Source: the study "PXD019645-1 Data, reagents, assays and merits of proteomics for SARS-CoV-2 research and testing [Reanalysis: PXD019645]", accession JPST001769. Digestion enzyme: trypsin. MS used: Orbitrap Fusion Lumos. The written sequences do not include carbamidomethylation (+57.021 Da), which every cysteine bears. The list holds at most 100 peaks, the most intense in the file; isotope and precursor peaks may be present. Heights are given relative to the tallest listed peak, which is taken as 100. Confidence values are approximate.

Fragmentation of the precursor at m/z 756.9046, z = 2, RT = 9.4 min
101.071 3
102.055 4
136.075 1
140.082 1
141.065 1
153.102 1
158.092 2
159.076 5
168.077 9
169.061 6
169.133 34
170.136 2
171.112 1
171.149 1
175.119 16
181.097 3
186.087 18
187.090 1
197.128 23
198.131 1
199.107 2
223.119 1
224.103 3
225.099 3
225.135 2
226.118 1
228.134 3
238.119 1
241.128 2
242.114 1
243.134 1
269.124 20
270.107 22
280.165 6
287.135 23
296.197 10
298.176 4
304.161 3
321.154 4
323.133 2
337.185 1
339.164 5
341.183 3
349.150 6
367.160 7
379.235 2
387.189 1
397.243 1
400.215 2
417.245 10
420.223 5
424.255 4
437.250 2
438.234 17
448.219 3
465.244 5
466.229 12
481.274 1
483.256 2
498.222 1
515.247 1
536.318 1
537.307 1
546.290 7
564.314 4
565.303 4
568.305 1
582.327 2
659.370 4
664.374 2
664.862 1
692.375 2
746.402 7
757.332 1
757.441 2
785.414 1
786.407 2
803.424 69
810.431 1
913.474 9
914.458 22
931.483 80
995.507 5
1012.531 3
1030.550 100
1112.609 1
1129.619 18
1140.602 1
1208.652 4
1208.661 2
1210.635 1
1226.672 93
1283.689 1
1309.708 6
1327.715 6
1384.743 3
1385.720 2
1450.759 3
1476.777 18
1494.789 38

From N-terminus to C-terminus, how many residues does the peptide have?
Length: 14 residues.

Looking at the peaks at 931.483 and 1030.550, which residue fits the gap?
Spacing 99.067 -> valine (V), residue mass 99.068.

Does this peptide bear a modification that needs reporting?
The answer is no.

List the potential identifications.
QGTPVVQGSLELER (confident, 99%)

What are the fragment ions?
101.07 a_1, 102.06 Imm-E, 141.07 GT-H2O internal, 158.09 a_2, 159.08 GT internal, 168.08 b_2-H2O, 169.06 b_2-NH3, 169.13 PV-CO internal, 170.14 PV-CO internal isotope, 171.11 TP-CO internal, 175.12 y_1, 181.10 TP-H2O internal, 186.09 b_2, 187.09 b_2 isotope, 197.13 PV internal, 198.13 PV internal isotope, 199.11 TP internal, 228.13 VQ internal, 243.13 LE internal, 269.12 b_3-H2O, 270.11 b_3-NH3, 280.17 TPV-H2O internal, 287.14 b_3, 296.20 PVV internal, 298.18 TPV internal, 304.16 y_2, 367.16 b_4-NH3, 387.19 GSLE internal, 397.24 TPVV internal, 400.22 y_3-NH3, 417.25 y_3, 424.26 PVVQ internal, 465.24 b_5-H2O, 466.23 b_5-NH3, 481.27 PVVQG internal, 483.26 b_5, 546.29 y_4, 564.31 b_6-H2O, 568.31 PVVQGS internal, 582.33 b_6, 659.37 y_5, 692.38 b_7-H2O, 746.40 y_6, 785.41 y_7-H2O, 803.42 y_7, 913.47 y_8-H2O, 914.46 y_8-NH3, 931.48 y_8, 1012.53 y_9-H2O, 1030.55 y_9, 1129.62 y_10, 1208.66 y_11-H2O, 1226.67 y_11, 1309.71 y_12-H2O, 1327.72 y_12, 1384.74 y_13

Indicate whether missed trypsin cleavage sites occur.
Count: 0.